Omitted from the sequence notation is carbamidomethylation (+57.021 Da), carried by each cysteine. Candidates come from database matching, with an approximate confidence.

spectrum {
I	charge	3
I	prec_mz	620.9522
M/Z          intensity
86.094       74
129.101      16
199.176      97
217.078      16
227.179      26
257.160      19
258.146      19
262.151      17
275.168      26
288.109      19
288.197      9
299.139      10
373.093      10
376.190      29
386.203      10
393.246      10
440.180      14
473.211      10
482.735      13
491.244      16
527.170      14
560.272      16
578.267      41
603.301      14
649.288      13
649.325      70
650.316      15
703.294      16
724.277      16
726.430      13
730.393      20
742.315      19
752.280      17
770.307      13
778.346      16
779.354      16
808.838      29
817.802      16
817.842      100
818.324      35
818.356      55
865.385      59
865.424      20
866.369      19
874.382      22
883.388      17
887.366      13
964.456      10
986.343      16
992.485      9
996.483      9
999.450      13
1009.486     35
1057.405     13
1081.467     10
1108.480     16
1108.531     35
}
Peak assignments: 817.842 = y15(2+) | 86.094 = imm(L/I) | 649.325 = y6 | 865.385 = y8 | 578.267 = y5 | 1108.531 = y11 | 808.838 = y15-18(2+) | 227.179 = b2 | 275.168 = y2 | 874.382 = y16(2+) | 257.160 = y2-18 | 258.146 = y2-17 | 491.244 = y4 | 560.272 = y5-18 | 129.101 = y1-18 | 703.294 = y13(2+) | 778.346 = y7 | 779.354 = y7 isotope | 527.170 = internal-NDCH | 482.735 = y9(2+) | 964.456 = y9 | 386.203 = y3-18
Sequence: LINDCHGSVSEASSEQK (99%)
Mods: only the fixed ones
Chemical formula: C74H121N23O31S
Precursor mass error: +1.5 ppm
Share of listed intensity explained: 50%
Measured neutral mass: 1859.835 Da
Order not shown by the fragments: N3-D4, C5-H6, G7-S8, S14-E15, Q16-K17

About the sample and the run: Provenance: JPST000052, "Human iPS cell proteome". The origin of the sample is Homo sapiens. Recorded for this sample: strain: 201B7 (induced pluripotent stem cell line); material: cells. Proteolysis: trypsin. Acquisition instrument: TripleTOF 5600.